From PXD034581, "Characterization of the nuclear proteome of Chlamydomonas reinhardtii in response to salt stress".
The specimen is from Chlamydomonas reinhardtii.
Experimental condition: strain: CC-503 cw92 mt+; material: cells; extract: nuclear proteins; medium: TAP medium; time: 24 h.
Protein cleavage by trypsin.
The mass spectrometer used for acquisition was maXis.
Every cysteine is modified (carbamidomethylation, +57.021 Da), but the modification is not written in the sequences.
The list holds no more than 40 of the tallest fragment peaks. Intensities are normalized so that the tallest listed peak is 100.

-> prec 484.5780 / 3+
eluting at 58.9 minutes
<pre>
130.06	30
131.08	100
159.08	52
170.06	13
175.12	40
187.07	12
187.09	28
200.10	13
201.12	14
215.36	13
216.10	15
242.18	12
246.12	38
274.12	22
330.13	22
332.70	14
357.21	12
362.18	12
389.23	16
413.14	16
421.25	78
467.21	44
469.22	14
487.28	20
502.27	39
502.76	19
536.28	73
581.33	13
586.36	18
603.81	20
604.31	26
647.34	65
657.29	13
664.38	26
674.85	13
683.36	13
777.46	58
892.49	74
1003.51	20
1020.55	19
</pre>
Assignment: SASWQDLKDFVR, probability 99%
Mods: none; Elemental formula: C65H98N18O20; Error: -5.7 ppm; Explained intensity: 63%; Bonds covered: 9 of 11; Protein: RRM domain-containing protein (CHLRE_06g278239v5, A8J8W6); Residues: 143-154; Species: Chlamydomonas reinhardtii
Matched peaks:
  131.08 a2
  159.08 b2
  175.12 y1
  332.70 y5²⁺
  357.21 internal DLK
  389.23 y6²⁺
  421.25 y3
  502.27 y8-NH3²⁺
  536.28 y4
  603.81 y9²⁺
  604.31 y9²⁺ 13C
  647.34 y10²⁺
  664.38 y5
  777.46 y6
  892.49 y7
  1003.51 y8-NH3
  1020.55 y8